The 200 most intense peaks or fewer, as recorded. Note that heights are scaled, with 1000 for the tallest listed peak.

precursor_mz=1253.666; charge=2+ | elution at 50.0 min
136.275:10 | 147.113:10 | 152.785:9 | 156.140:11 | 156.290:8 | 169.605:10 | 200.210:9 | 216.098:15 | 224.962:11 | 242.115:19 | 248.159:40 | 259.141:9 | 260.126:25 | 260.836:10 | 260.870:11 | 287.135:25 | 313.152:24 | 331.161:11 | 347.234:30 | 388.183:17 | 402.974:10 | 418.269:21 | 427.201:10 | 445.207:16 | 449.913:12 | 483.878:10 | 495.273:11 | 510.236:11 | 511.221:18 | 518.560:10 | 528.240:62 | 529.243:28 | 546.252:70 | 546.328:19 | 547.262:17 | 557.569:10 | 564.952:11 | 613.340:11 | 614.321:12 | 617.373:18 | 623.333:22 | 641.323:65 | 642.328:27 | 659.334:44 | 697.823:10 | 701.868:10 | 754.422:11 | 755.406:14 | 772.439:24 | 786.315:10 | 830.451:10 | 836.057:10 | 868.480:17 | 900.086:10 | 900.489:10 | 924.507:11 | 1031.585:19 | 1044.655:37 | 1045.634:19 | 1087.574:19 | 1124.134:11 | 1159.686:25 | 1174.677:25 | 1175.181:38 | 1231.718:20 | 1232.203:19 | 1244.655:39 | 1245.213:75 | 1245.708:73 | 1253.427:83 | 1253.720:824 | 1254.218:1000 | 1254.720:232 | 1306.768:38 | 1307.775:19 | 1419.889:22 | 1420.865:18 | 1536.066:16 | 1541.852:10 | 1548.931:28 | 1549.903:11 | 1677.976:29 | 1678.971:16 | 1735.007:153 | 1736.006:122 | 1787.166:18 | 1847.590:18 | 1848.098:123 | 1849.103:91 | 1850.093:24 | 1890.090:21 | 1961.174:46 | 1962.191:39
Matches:
* SATANTILGEEIFDSRIAAQAVTK	fairly high, 90%
PTMs: none
Calculated monoisotopic mass: 2505.3075 Da
Share of listed intensity explained: 16%
Backbone bonds with an ion: 12 of 23
Source protein: GTPase IMAP family member 7 (GIMAP7, Q8NHV1)
Taxon: Homo sapiens
Fragment annotation: 147.113 (y1), 242.115 (b3-H2O), 248.159 (y2), 260.126 (b3), 287.135 (internal TAN), 313.152 (b4-H2O), 331.161 (b4), 347.234 (y3), 388.183 (internal TANT), 418.269 (y4), 427.201 (b5-H2O), 445.207 (b5), 528.240 (b6-H2O), 529.243 (b6-H2O isotope), 546.252 (b6), 546.328 (y5), 617.373 (y6), 641.323 (b7-H2O), 642.328 (b7-H2O isotope), 659.334 (b7), 754.422 (b8-H2O), 755.406 (b8-NH3), 772.439 (b8), 830.451 (y15-H2O++), 924.507 (y17++), 1031.585 (y19++), 1244.655 (parent-H2O++)

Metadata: The sample derives from Homo sapiens. Protease used: trypsin. Fragment ions were generated by HCD.